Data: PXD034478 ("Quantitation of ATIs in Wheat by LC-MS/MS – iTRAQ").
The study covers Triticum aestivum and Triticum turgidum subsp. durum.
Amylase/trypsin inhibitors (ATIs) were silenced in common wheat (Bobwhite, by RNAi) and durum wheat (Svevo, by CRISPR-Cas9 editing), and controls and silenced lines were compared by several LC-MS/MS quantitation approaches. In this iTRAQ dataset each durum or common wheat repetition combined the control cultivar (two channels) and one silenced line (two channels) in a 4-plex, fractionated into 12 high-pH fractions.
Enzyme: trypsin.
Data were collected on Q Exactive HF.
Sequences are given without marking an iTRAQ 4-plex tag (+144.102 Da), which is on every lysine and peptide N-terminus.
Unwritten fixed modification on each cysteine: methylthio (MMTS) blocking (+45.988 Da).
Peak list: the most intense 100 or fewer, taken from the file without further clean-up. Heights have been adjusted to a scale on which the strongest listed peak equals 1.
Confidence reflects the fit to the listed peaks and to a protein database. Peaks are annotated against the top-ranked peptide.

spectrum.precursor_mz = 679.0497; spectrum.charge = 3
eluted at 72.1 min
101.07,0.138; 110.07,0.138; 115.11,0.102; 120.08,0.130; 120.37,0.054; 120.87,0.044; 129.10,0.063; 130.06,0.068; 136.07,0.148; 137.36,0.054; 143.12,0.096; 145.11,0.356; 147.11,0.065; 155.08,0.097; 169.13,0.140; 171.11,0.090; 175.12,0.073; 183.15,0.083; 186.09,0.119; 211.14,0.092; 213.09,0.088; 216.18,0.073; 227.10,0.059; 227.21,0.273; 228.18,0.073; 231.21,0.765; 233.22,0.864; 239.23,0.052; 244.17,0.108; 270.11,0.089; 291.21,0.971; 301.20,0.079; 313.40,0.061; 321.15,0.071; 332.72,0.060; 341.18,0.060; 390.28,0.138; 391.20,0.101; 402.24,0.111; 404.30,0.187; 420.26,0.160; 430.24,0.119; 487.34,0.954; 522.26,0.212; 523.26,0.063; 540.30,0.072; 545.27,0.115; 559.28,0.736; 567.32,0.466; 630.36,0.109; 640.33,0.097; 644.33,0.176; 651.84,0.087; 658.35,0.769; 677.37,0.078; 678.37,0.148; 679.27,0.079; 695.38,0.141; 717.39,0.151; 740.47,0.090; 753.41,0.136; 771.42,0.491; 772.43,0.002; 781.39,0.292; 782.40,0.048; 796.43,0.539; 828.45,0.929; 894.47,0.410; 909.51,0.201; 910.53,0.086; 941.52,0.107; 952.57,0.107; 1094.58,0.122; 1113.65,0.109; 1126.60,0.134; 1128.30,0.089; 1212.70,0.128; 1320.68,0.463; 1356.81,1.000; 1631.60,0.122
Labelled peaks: 291.21 -> y1 | 420.26 -> y2 | 567.32 -> y3 | 695.38 -> y4 | 796.43 -> y5 | 909.51 -> y6 | 1094.58 -> y8 | 301.20 -> b2 | 430.24 -> b3 | 559.28 -> b4 | 658.35 -> b5 | 771.42 -> b6 | 828.45 -> b7 | 1126.60 -> b10 | 677.37 -> y4-H2O | 640.33 -> b5-H2O | 402.24 -> a3 | 630.36 -> a5 | 101.07 -> imm(Q) | 120.08 -> imm(F) | 145.11 -> cleaved tag | 115.11 -> tag reporter | 772.43 -> b6 M+1
Likeliest peptide: GVEEVLGLGQLTQFEK, 99%
Modified residues: only the fixed ones
Elemental formula: C86[13C]6H151N21[15N]2O28
Theoretical neutral mass: 2034.1241 Da
Share of listed intensity explained: 42%
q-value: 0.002
Neutral mass: 2034.127 Da
Peptide ends: one end was not made by the enzyme
Order not fixed by the main ion series: G1-V2, G9-Q10